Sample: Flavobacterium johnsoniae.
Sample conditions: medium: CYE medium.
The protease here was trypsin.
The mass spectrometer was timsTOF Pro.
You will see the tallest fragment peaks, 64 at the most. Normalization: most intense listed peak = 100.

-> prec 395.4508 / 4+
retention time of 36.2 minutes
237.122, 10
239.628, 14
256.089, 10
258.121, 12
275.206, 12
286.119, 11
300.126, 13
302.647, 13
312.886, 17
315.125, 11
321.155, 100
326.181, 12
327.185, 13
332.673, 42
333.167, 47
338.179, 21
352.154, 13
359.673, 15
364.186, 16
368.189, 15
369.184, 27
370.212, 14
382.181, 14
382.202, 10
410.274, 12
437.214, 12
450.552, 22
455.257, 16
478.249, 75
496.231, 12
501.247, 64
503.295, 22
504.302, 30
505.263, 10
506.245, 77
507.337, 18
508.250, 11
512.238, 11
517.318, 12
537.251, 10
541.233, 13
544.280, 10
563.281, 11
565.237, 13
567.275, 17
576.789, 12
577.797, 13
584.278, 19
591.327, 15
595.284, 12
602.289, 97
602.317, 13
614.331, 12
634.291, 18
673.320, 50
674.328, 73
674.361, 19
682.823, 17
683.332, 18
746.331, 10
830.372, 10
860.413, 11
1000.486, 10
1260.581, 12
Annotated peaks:
  321.155 y2-NH3
  338.179 y2
  369.184 internal PDR
  501.247 y3
  506.245 internal PDRH
  576.789 y8^2+
  584.278 y4-H2O
  602.289 y4
  634.291 y9^2+
  673.320 y5
  674.328 y10-NH3^2+
  682.823 y10^2+
Best match: TIPDRHWATYYR - 0.99
PTMs: none
Molecular formula: C73H103N21O19
Matched intensity: 41%
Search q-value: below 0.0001
From protein: RagB/SusD domain protein (Fjoh_0404, A5FMX2)
Species: Flavobacterium johnsoniae
Observed mass: 1577.774 Da